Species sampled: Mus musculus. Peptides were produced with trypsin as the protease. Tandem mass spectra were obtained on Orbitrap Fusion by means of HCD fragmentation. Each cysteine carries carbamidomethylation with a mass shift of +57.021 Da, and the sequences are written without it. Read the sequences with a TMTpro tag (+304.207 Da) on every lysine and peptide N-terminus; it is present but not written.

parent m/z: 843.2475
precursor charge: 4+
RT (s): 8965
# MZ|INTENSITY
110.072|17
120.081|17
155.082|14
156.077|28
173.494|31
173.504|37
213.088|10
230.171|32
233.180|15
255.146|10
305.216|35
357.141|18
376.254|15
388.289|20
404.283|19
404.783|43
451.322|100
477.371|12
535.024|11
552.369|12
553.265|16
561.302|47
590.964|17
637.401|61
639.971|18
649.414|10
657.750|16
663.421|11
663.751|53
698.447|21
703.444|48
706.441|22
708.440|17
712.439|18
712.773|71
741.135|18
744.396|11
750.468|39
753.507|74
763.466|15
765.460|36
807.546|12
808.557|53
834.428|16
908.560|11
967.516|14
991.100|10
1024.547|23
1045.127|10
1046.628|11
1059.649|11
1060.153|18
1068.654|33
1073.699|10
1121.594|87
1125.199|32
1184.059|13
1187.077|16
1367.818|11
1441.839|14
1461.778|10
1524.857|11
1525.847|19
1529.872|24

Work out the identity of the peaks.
{"451.322": "y1", "1121.594": "y8", "753.507": "b6²⁺", "712.773": "b12³⁺", "637.401": "y2", "663.751": "b11³⁺", "808.557": "b2", "561.302": "y8²⁺", "404.783": "b2²⁺", "750.468": "b13³⁺", "765.460": "y4", "305.216": "tag ion", "1068.654": "b12²⁺", "1125.199": "b13²⁺", "1024.547": "y7", "1060.153": "b12-NH3²⁺", "357.141": "PGSD internal", "120.081": "imm(F)", "708.440": "y3", "376.254": "b1", "155.082": "PG internal", "967.516": "y6", "1059.649": "b12-H2O²⁺", "535.024": "b7³⁺", "1073.699": "b5"}

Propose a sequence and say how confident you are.
AKPPAKPPTSTFLPGSDGAWK
Estimated probability: 99%
Alternatives: n/a

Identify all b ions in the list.
b1, b2, b5, b6, b7, b11, b12 and b13.

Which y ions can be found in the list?
y1, y2, y3, y4, y6, y7 and y8.

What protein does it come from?
NK-tumor recognition protein (Nktr, P30415), residues 922 to 942.